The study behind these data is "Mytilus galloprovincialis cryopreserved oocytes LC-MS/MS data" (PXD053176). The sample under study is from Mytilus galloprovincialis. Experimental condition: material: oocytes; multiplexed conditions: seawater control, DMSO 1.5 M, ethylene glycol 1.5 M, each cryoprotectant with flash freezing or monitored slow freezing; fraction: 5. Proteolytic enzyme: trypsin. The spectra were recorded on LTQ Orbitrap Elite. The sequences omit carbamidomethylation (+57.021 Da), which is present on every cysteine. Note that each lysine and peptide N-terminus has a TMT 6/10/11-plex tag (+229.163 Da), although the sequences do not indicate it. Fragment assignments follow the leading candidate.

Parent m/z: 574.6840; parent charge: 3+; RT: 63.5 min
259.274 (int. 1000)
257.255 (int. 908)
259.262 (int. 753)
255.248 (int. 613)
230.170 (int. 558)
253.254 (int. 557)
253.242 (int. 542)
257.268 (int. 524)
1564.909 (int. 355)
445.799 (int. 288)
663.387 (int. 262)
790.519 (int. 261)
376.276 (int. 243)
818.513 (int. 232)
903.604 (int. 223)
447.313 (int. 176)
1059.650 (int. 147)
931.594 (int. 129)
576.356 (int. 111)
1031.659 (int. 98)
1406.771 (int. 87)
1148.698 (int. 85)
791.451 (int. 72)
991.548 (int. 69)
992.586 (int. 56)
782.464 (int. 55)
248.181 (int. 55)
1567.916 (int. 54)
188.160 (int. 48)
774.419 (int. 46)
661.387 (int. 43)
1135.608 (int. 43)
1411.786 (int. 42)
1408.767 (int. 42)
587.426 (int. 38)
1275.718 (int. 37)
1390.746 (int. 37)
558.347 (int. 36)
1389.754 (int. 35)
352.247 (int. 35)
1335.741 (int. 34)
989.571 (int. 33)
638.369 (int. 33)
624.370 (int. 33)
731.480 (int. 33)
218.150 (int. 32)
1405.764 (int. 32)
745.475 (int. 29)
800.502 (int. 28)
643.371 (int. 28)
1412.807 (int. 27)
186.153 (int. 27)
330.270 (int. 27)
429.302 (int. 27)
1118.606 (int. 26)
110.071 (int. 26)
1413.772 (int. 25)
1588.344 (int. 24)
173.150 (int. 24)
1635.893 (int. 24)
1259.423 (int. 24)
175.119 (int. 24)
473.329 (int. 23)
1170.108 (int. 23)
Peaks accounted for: 230.170 is intact tag, 663.387 is y4, 790.519 is a4, 376.276 is y1, 818.513 is b4, 903.604 is a5, 447.313 is y2, 1059.650 is b6, 931.594 is b5, 576.356 is y3, 1031.659 is a6, 791.451 is y5, 774.419 is y5-NH3, 1135.608 is y9, 587.426 is b1, 1275.718 is b8, 558.347 is y3-H2O, 638.369 is b8++, 731.480 is b3, 800.502 is b4-H2O, 429.302 is y2-H2O
Peptide: KGSSLQSEAK
Confidence in the match: 0.99
Other contenders: -
Molecular formula: C66[13C]12H135N16[15N]3O23; Calculated monoisotopic mass: 1721.0292 Da; Explained intensity: 29%; Cleavages seen: 8 of 9; Organism: Mytilus galloprovincialis; Measured neutral mass: 1721.030 Da